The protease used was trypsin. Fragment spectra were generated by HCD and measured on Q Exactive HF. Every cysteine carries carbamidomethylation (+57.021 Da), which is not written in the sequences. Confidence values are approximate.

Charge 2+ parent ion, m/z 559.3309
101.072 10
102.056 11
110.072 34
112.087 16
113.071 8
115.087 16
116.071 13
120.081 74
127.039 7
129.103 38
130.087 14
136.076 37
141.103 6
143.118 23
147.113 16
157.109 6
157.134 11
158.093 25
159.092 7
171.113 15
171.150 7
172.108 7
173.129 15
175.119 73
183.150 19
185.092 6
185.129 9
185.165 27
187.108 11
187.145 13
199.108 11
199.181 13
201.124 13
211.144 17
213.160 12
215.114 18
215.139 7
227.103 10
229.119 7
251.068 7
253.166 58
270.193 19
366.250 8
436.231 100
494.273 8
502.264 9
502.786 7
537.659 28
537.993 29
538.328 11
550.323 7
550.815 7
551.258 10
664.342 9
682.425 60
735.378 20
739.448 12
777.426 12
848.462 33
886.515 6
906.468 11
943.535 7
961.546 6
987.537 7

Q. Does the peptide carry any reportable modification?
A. Yes, it has deamidation on N6.

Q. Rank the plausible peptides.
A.
  IRIAIN[Deamidated]GFGR, probability 99%

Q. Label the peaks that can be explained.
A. imm R-NH3 = 112.09, imm F = 120.08, y1-H2O = 157.11, internal IA-CO = 157.13, y1-NH3 = 158.09, y1 = 175.12, internal IA = 185.13, internal IN[Deamidated]-CO = 201.12, y2-NH3 = 215.11, internal IN[Deamidated] = 229.12, b2-NH3 = 253.17, b2 = 270.19, b3-NH3 = 366.25, y4 = 436.23, y9-NH3²⁺ = 494.27, y9²⁺ = 502.79, precursor-H2O²⁺ = 550.32, precursor-NH3²⁺ = 550.82, y5 = 551.26, y6 = 664.34, b6 = 682.43, y7 = 735.38, b7 = 739.45, y8 = 848.46, b8 = 886.52, b9 = 943.54, y9-NH3 = 987.54

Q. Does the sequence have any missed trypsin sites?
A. 1 missed: after R2.

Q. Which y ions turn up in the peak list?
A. y1, y4, y5, y6, y7, y8 and y9.

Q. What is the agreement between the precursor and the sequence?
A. From the calculated m/z, 559.3275, an error of +6.1 ppm follows.

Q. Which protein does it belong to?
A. Glyceraldehyde-3-phosphate dehydrogenase 1 (TDH1, P00360, Saccharomyces cerevisiae), residues 2 to 11.